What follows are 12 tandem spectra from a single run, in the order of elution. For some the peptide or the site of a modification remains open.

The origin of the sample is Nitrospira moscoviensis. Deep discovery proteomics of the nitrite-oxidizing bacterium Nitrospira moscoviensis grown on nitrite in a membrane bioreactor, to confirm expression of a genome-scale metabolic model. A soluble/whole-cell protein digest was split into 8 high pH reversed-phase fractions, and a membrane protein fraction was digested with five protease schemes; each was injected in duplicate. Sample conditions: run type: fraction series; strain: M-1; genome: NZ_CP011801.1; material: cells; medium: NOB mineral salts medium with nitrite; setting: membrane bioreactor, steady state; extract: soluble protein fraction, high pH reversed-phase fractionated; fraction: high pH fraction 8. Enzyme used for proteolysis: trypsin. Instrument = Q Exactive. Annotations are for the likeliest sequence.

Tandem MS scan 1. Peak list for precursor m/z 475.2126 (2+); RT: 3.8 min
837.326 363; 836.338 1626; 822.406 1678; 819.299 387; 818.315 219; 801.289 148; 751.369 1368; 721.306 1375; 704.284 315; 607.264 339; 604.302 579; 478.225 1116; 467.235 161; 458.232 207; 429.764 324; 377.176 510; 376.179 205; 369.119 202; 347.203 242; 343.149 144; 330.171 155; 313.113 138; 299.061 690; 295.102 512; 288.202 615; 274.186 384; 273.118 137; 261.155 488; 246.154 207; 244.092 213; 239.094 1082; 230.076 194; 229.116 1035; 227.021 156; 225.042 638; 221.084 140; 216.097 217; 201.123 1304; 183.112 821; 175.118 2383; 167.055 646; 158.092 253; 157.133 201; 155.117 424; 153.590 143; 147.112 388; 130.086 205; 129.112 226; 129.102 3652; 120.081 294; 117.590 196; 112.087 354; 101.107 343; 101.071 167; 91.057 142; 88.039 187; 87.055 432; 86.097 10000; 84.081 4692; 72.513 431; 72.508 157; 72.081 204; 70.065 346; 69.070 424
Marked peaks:
  175.12 y1+
  377.18 y3+
  478.23 y4+
  607.26 y5+
  721.31 y6+
  836.34 y7+
  229.12 b2+
  158.09 y1-NH3+
  273.12 y2-NH3+
  704.28 y6-NH3+
  818.32 y7-H2O+
  819.30 y7-NH3+
  201.12 a2+
  216.10 int NE-CO
  230.08 int DN
  244.09 int NE
  86.10 Imm-L/I
  87.06 Imm-N
  88.04 Imm-D
  112.09 Imm-R-NH3
  129.11 Imm-R
Best match: IDNETSDR (firm, 99%)
Modified residues: none
Chemical formula: C36H60N12O18
Likely also present: KAFEQTAR, charge 2, m/z 475.75; its peaks: y2+ 246.15, b3+ 347.20, b5+ 604.30, y6+ 751.37, y7+ 822.41

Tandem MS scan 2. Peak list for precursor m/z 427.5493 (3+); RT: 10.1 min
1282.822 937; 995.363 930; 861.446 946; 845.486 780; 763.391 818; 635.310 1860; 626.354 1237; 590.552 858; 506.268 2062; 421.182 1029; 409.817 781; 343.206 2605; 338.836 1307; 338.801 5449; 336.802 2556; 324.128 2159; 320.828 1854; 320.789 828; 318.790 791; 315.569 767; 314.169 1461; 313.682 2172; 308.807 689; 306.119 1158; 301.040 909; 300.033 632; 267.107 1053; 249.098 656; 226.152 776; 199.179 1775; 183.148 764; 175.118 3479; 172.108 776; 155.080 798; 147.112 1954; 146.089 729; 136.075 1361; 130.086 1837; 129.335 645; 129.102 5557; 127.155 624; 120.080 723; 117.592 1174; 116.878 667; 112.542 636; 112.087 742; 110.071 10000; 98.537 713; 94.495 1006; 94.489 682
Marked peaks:
  175.12 y1+
  343.21 y3+
  172.11 y3++
  506.27 y4+
  635.31 y5+
  267.11 b2+
  324.13 b3+
  421.18 b4+
  249.10 b2-H2O+
  306.12 b3-H2O+
  110.07 Imm-H
  112.09 Imm-R-NH3
  136.08 Imm-Y
Best match: HEGPPKEYPAR (firm, 99%)
Modified residues: none
Chemical formula: C57H85N17O17

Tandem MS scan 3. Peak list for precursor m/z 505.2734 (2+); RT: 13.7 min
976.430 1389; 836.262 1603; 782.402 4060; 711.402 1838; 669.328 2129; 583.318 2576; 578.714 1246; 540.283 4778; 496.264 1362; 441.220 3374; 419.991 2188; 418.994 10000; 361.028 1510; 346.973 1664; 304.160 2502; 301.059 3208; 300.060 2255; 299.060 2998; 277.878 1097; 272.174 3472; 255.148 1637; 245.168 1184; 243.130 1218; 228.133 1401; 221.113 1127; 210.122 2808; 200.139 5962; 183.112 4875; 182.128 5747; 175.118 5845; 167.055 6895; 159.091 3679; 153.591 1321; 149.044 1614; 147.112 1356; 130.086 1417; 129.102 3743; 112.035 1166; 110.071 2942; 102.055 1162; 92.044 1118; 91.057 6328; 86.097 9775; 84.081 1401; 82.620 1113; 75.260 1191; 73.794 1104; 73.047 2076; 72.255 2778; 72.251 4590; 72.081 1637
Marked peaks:
  175.12 y1+
  304.16 y2+
  441.22 y3+
  540.28 y4+
  669.33 y5+
  228.13 b2+
  210.12 b2-H2O+
  200.14 a2+
  496.26 parent-H2O++
  72.08 Imm-V
  86.10 Imm-L/I
  102.06 Imm-E
  110.07 Imm-H
Best match: QVLEVHER (firm, 99%)
Modified residues: none
Chemical formula: C43H72N14O14

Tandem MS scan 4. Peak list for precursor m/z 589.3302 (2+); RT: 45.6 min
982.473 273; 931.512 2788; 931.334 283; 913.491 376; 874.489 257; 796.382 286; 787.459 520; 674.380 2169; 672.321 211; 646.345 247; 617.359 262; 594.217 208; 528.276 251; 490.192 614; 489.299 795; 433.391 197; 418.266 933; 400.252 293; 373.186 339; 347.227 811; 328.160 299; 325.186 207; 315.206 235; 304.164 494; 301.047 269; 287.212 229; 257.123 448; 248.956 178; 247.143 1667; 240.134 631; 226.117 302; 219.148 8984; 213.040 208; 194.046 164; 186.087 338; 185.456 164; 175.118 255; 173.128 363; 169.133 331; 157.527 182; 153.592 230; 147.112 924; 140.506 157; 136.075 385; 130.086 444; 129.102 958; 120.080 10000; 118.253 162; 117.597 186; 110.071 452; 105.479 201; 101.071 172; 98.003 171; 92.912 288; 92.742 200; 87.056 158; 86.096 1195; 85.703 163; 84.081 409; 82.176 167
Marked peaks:
  147.11 y1+
  347.23 y3+
  418.27 y4+
  489.30 y5+
  617.36 y6+
  674.38 y7+
  787.46 y8+
  874.49 y9+
  931.51 y10+
  247.14 b2+
  304.16 b3+
  129.10 y1-H2O+
  130.09 y1-NH3+
  400.25 y4-H2O+
  373.19 b4-H2O+
  219.15 a2+
  186.09 int GQ
  257.12 int GQA
  328.16 int GQAA
  84.08 Imm-K-NH3
  86.10 Imm-L/I
  101.07 Imm-Q
  120.08 Imm-F
Best match: FVGSIGQAASLK (firm, 99%)
Modified residues: none
Chemical formula: C53H88N14O16

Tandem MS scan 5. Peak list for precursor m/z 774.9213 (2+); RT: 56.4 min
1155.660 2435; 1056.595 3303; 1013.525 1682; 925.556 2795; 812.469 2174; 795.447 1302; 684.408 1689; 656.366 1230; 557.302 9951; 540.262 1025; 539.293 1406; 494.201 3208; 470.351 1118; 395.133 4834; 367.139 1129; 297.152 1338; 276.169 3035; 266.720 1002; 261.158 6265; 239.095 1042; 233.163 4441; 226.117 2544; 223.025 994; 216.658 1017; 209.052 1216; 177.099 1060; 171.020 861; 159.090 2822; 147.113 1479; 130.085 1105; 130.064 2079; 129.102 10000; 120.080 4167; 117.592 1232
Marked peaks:
  147.11 y1+
  557.30 y6+
  656.37 y7+
  1013.53 y10+
  261.16 b2+
  129.10 y1-H2O+
  130.09 y1-NH3+
  233.16 a2+
  226.12 int PAG
  297.15 int PAGA
  120.08 Imm-F
Best match: LFFKEDIVPAGANK (good, 90%)
Modified residues: none
Chemical formula: C73H113N17O20

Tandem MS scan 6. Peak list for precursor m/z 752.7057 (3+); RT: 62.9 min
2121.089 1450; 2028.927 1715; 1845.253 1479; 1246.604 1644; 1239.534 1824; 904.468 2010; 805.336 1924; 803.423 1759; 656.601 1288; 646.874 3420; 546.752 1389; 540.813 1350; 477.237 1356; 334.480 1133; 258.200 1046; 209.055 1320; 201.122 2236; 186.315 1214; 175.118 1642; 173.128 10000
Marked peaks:
  803.42 y7+
  904.47 y8+
  201.12 b2+
  546.75 b10++
  1239.53 b11+
  173.13 a2+
Best match: TVC[Carbamidomethyl]DIHHAASFITDQTQALK (good, 90%)
Modified residues: carbamidomethylation on C3
Chemical formula: C97H154N28O32S

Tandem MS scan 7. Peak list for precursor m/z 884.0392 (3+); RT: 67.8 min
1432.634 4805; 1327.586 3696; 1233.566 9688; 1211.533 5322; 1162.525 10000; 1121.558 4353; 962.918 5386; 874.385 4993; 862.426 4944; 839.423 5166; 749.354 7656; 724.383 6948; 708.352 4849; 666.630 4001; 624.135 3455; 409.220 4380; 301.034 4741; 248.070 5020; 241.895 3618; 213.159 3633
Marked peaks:
  409.22 y3+
  724.38 y6+
  839.42 y7+
  1162.53 y10+
  1233.57 y11+
Best match: GGTSC[Carbamidomethyl]YTIAM[Oxidation]C[Carbamidomethyl]AQAGHEDAMLSFR (tentative, 60%) or anything else (tentative, 40%)

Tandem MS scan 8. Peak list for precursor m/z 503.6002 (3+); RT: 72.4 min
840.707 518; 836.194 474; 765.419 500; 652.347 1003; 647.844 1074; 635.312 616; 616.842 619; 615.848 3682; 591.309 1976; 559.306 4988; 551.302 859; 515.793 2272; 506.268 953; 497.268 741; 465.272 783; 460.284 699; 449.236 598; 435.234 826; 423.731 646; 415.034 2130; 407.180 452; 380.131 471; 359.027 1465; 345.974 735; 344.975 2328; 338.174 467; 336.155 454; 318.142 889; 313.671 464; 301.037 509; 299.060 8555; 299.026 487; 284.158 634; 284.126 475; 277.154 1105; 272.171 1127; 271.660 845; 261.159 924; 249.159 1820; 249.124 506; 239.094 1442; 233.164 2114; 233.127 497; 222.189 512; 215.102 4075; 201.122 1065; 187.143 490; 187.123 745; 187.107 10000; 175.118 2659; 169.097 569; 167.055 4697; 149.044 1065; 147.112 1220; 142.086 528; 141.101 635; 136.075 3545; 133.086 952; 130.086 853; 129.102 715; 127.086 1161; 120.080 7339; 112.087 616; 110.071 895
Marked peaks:
  175.12 y1+
  272.17 y2+
  423.73 y7++
  497.27 y8++
  591.31 y10++
  647.84 y11++
  215.10 b2+
  559.31 y10-CH4SO++
  615.85 y11-CH4SO++
  187.11 a2+
  318.14 int STF-H2O
  336.16 int STF
  449.24 int ISTF
  112.09 Imm-R-NH3
  120.08 Imm-F
Best match: DVISTFLTM[Oxidation]GRPR (firm, 99%)
Modified residues: oxidation on M9
Chemical formula: C65H109N19O20S

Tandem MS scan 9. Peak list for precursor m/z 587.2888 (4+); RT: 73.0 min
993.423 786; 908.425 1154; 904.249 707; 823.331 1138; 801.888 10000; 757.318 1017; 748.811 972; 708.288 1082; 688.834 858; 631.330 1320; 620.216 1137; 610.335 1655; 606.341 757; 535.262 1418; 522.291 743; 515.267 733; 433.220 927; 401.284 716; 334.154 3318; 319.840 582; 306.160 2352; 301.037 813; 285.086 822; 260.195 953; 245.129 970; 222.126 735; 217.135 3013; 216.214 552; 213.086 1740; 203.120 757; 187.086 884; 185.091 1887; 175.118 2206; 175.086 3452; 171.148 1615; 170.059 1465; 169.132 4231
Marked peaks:
  175.12 y1+
  610.34 y5+
  631.33 y10++
  688.83 y11++
  801.89 y13++
  334.15 b2+
  433.22 b3+
  306.16 a2+
Best match: FWVVPDPEDRPWPDQAHVR (good, 90%)
Modified residues: none
Chemical formula: C109H152N30O29

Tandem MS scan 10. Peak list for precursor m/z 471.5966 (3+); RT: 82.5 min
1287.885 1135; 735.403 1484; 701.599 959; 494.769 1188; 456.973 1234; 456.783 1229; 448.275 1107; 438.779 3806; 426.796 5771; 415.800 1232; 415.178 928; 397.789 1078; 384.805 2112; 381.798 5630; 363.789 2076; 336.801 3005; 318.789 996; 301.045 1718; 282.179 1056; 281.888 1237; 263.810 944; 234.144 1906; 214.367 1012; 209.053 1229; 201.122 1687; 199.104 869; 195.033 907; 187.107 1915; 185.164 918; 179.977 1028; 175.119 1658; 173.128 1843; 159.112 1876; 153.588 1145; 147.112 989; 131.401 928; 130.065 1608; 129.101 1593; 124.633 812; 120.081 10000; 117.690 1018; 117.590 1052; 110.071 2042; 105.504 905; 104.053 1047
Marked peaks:
  147.11 y1+
  234.14 y2+
  448.28 y4+
  187.11 b2+
  129.10 y1-H2O+
  735.40 y7-H2O+
  282.18 b3-H2O+
  159.11 a2+
  120.08 Imm-F
Best match: VSLVNFGTFTISK (good, 90%)
Modified residues: none
Chemical formula: C66H105N15O19

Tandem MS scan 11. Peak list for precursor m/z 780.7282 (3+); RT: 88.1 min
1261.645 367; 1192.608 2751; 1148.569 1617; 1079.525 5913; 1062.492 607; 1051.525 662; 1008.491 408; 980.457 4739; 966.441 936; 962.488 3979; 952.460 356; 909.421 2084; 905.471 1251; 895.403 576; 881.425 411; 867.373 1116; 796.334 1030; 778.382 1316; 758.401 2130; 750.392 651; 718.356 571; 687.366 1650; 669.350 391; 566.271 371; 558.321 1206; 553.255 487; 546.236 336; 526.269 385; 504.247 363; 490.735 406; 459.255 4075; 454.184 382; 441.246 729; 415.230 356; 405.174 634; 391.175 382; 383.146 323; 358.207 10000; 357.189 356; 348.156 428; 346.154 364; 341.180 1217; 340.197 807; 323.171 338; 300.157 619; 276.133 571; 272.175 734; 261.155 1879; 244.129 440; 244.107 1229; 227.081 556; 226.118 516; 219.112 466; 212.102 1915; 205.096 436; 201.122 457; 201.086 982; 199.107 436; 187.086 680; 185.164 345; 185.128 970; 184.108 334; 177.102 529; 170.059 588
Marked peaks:
  261.16 y2+
  358.21 y3+
  459.26 y4+
  558.32 y5+
  687.37 y6+
  758.40 y7+
  905.47 y8+
  962.49 y9+
  1148.57 y10+
  1261.65 y11+
  185.13 b2+
  300.16 b3+
  778.38 b7+
  909.42 b8+
  980.46 b9+
  490.74 b9++
  1079.53 b10+
  1192.61 b11+
  718.36 b13++
  244.13 y2-NH3+
  340.20 y3-H2O+
  341.18 y3-NH3+
  441.25 y4-H2O+
  669.35 y6-H2O+
  566.27 y10-NH3++
  1062.49 b10-NH3+
  881.43 a8+
  952.46 a9+
  1051.53 a10+
  177.10 int GF-CO
  184.11 int PN-CO
  199.11 int TP
  201.09 int AE
  201.12 int VT
  205.10 int GF
  212.10 int PN
  219.11 int FA
  244.11 int WG
  276.13 int GFA
  348.16 int FAE
  357.19 int LWG
  383.15 int NHM
  391.18 int WGF
  405.17 int GFAE
  454.18 int NHMA
Best match: IADQVNHMAVLWGFAEVTPNK (firm, 99%)
Modified residues: none
Chemical formula: C106H162N28O30S

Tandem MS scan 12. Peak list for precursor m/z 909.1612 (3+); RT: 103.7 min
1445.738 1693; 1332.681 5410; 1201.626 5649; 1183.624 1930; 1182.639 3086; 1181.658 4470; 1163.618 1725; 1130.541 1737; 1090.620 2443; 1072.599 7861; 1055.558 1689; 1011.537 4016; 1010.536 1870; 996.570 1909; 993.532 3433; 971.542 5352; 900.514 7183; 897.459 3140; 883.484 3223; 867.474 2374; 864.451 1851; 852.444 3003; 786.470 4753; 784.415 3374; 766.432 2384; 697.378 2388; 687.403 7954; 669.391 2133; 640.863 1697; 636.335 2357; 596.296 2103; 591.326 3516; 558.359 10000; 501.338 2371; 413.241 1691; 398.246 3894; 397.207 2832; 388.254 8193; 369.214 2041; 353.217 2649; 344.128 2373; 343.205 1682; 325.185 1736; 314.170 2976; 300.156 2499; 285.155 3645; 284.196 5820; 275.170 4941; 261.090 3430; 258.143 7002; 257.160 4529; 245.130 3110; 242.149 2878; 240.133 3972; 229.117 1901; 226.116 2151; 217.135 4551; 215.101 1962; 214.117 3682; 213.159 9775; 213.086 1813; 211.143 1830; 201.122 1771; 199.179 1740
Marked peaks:
  275.17 y2+
  388.25 y3+
  501.34 y4+
  558.36 y5+
  687.40 y6+
  786.47 y7+
  900.51 y8+
  971.54 y9+
  1072.60 y10+
  1201.63 y11+
  1332.68 y12+
  213.16 b2+
  284.20 b3+
  766.43 b8+
  1011.54 b11+
  1181.66 b13+
  257.16 y2-H2O+
  258.14 y2-NH3+
  669.39 y6-H2O+
  883.48 y8-NH3+
  1055.56 y10-NH3+
  1183.62 y11-H2O+
  636.34 b7-NH3+
  993.53 b11-H2O+
  201.12 int SI
  214.12 int NV
  217.14 int IM-CO
  229.12 int VE
  242.15 int LQ
  245.13 int IM
  261.09 int ME
  285.16 int VAN
  300.16 int EGL
  369.21 int PGTL
  413.24 int EGLL
Best match: IVANPGTLTGSIGVIMETANVEGLLQK (firm, 99%)
Modified residues: none
Chemical formula: C119H205N31O39S